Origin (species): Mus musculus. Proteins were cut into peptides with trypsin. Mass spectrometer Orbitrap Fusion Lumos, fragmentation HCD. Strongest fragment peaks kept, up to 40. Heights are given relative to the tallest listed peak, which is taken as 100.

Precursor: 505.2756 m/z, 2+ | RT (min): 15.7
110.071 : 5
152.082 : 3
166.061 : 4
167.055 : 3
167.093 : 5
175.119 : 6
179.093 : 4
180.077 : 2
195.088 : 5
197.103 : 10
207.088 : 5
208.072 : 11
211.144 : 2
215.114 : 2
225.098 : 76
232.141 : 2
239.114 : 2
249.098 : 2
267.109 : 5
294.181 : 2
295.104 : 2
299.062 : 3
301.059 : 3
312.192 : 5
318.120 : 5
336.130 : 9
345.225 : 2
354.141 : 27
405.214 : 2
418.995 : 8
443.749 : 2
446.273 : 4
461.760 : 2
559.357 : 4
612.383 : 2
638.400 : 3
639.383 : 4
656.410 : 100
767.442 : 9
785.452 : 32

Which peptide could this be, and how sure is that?
* SHEPLTLGR: 99%

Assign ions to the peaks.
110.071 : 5 [imm(H)]
152.082 : 3 [unassigned]
166.061 : 4 [unassigned]
167.055 : 3 [unassigned]
167.093 : 5 [unassigned]
175.119 : 6 [y1+]
179.093 : 4 [unassigned]
180.077 : 2 [unassigned]
195.088 : 5 [unassigned]
197.103 : 10 [a2+]
207.088 : 5 [b2-H2O+]
208.072 : 11 [unassigned]
211.144 : 2 [internal PL]
215.114 : 2 [y2-NH3+]
225.098 : 76 [b2+]
232.141 : 2 [y2+]
239.114 : 2 [internal HE-CO]
249.098 : 2 [internal HE-H2O]
267.109 : 5 [internal HE]
294.181 : 2 [internal PLT-H2O]
295.104 : 2 [unassigned]
299.062 : 3 [unassigned]
301.059 : 3 [unassigned]
312.192 : 5 [internal PLT]
318.120 : 5 [unassigned]
336.130 : 9 [b3-H2O+]
345.225 : 2 [y3+]
354.141 : 27 [b3+]
405.214 : 2 [unassigned]
418.995 : 8 [unassigned]
443.749 : 2 [unassigned]
446.273 : 4 [y4+]
461.760 : 2 [y8++]
559.357 : 4 [y5+]
612.383 : 2 [unassigned]
638.400 : 3 [y6-H2O+]
639.383 : 4 [y6-NH3+]
656.410 : 100 [y6+]
767.442 : 9 [y7-H2O+]
785.452 : 32 [y7+]

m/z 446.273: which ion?
m/z 446.273 is identified as y4+, representing the last 4 residues (TLGR), charge 1+.